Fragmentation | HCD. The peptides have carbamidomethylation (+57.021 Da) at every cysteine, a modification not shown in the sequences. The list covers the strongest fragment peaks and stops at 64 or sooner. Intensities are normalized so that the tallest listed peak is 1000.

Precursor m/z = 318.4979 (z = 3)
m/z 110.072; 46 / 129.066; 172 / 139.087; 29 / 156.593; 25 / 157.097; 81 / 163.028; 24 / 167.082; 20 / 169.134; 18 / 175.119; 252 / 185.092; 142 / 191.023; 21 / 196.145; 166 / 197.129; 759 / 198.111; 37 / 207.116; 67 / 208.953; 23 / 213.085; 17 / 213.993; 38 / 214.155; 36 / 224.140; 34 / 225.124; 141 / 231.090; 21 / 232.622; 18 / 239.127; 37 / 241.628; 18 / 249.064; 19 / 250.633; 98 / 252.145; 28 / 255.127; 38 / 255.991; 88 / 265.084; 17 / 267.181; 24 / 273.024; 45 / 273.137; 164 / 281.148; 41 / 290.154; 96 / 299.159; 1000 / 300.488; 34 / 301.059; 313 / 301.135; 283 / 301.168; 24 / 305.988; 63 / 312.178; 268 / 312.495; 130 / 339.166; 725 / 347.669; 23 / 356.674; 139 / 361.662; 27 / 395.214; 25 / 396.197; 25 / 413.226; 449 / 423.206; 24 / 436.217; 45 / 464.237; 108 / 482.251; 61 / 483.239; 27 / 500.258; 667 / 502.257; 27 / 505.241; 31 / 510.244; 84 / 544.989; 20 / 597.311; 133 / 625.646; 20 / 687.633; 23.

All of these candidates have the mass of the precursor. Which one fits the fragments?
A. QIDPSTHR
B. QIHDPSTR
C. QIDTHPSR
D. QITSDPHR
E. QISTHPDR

Candidate A. Match counts for b and y ions: 10 for A, 2 for B, 4 for C, 4 for D and 2 for E.

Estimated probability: 99%
Peak annotations: 110.07 -> imm. H, 156.59 -> y2++, 157.10 -> internal PS-CO, 167.08 -> internal PS-H2O, 175.12 -> y1+, 185.09 -> internal PS, 198.11 -> y3-H2O++, 207.12 -> y3++, 213.09 -> internal DP, 214.16 -> a2+, 224.14 -> b2-H2O+, 225.12 -> b2-NH3+, 241.63 -> y4-H2O++, 250.63 -> y4++, 290.15 -> y5-H2O++, 299.16 -> y5++, 312.18 -> y2+, 312.50 -> p-H2O+++, 339.17 -> b3-H2O+, 347.67 -> y6-H2O++, 356.67 -> y6++, 395.21 -> y3-H2O+, 396.20 -> y3-NH3+, 413.23 -> y3+, 436.22 -> b4-H2O+, 482.25 -> y4-H2O+, 500.26 -> y4+, 597.31 -> y5+